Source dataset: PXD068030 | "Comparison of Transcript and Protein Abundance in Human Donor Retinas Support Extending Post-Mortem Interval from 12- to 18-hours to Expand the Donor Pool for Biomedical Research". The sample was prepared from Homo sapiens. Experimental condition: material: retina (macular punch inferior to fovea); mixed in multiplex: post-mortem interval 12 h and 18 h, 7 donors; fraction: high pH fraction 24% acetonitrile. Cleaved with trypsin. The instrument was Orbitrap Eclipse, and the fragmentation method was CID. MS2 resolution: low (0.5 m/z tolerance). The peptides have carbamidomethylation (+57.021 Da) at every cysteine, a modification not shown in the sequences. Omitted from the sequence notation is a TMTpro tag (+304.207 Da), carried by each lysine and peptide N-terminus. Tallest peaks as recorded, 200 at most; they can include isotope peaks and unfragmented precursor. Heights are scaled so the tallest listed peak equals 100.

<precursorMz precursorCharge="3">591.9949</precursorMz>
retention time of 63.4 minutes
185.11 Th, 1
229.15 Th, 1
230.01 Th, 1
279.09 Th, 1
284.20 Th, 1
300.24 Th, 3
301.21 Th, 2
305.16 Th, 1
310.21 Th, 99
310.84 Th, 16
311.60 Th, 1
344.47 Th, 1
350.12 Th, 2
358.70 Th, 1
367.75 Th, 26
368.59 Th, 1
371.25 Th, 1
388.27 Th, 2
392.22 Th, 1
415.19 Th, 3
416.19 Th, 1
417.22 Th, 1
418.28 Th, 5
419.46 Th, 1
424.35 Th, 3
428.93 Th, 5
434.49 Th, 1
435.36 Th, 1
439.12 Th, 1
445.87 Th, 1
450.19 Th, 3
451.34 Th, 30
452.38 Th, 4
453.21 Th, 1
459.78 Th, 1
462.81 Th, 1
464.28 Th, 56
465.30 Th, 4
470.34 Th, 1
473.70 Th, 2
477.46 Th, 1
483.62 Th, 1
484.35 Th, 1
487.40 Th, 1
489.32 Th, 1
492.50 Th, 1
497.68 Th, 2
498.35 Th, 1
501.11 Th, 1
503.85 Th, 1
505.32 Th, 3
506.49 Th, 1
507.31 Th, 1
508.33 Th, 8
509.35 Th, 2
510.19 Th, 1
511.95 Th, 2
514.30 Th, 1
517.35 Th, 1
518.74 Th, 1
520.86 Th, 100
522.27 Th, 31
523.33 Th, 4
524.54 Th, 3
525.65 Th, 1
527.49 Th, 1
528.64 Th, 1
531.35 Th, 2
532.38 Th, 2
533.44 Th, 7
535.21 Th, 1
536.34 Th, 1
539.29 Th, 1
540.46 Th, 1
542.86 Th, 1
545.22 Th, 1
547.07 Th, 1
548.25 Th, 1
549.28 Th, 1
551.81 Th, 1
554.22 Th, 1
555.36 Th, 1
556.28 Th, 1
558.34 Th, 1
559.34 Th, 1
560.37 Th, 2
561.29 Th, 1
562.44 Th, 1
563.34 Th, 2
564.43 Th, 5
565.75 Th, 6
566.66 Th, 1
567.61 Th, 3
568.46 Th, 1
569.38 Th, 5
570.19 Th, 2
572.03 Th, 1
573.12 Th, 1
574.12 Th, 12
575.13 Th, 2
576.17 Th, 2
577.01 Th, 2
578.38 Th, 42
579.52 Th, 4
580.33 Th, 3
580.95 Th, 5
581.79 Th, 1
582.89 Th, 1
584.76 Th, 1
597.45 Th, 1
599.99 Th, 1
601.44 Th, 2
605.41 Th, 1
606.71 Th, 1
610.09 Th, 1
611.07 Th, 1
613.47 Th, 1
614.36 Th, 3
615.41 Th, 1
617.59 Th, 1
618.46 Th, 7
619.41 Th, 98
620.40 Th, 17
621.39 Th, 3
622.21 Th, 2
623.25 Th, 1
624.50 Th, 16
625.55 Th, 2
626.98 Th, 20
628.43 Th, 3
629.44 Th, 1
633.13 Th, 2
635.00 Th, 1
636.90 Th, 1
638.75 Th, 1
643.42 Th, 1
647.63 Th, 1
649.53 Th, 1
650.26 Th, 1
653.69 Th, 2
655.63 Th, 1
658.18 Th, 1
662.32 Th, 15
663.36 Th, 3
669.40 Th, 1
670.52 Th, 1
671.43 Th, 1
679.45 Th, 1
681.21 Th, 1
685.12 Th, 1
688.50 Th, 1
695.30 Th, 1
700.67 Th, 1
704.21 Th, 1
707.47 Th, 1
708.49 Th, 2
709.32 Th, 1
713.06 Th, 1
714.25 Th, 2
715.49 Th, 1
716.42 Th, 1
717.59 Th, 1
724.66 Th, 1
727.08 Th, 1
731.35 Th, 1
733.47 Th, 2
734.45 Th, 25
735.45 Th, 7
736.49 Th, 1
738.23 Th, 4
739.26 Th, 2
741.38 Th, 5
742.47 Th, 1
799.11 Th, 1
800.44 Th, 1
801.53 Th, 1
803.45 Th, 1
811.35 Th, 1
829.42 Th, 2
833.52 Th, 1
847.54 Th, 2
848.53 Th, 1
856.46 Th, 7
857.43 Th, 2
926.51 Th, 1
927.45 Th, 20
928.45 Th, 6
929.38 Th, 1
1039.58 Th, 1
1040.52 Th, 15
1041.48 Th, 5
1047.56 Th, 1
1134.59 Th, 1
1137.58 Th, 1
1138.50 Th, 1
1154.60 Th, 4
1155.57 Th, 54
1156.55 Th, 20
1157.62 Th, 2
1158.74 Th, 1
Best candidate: ICYDALDPAK (confident)
Mods: only the fixed ones
Share of listed intensity explained: 73%
Cleavages seen: 8 of 9
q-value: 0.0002
Source protein: Peripherin-2 (PRPH2, P23942)
Location: 81-90
Species: Homo sapiens
Observed mass: 1772.963 Da
Stretches of unproven order: C2-Y3
Annotation: y1+ = 451.34; y2+ = 522.27; y3+ = 619.41; y3++ = 310.21; y4+ = 734.45; y4++ = 367.75; y5++ = 424.35; b1+ = 418.28; b3+ = 741.38; b4+ = 856.46; b5+ = 927.45; b5++ = 464.28; b6+ = 1040.52; b6++ = 520.86; b7+ = 1155.57; b8++ = 626.98; b9++ = 662.32; y2-NH3+ = 505.32; y7-H2O++ = 508.33; b2-H2O+ = 560.37; b7-H2O++ = 569.38; b2+ or b7++ = 578.38; b1+ isotope = 419.46; y1+ isotope = 452.38; y2-NH3+ isotope = 506.49; y2+ isotope = 523.33; b2-H2O+ isotope = 561.29; y3+ isotope = 620.40; y4+ isotope = 735.45; b3+ isotope = 742.47; b4+ isotope = 857.43; b5+ isotope = 928.45; b6+ isotope = 1041.48; b7+ isotope = 1156.55